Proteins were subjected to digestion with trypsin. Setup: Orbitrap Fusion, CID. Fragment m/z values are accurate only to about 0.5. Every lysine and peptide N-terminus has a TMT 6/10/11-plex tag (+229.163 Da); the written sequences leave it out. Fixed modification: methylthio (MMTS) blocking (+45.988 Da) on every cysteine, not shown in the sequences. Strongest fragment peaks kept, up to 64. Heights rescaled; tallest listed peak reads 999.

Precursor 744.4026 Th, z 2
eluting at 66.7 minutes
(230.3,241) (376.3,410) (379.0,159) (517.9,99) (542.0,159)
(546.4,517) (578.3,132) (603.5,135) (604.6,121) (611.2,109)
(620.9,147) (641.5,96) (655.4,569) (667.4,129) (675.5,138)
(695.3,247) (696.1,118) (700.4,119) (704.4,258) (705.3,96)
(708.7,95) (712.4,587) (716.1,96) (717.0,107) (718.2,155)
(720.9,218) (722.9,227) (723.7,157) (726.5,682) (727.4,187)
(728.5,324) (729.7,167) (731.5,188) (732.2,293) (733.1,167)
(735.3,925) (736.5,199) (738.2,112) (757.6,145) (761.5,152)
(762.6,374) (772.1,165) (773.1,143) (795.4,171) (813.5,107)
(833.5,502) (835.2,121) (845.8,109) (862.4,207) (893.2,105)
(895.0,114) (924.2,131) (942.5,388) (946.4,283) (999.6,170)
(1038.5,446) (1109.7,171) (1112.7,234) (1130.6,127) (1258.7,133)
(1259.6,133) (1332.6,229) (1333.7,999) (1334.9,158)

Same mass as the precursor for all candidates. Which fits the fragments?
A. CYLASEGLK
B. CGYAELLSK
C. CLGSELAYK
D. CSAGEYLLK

A, that is, CYLASEGLK.

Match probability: 0.99
What each peak is:
376.3 y_1
546.4 y_3
675.5 y_4
762.6 y_5
833.5 y_6
1109.7 y_8
655.4 b_3
726.5 b_4
813.5 b_5
942.5 b_6
999.6 b_7
1112.7 b_8
795.4 b_5-H2O
735.3 p-H2O^2
727.4 b_4+i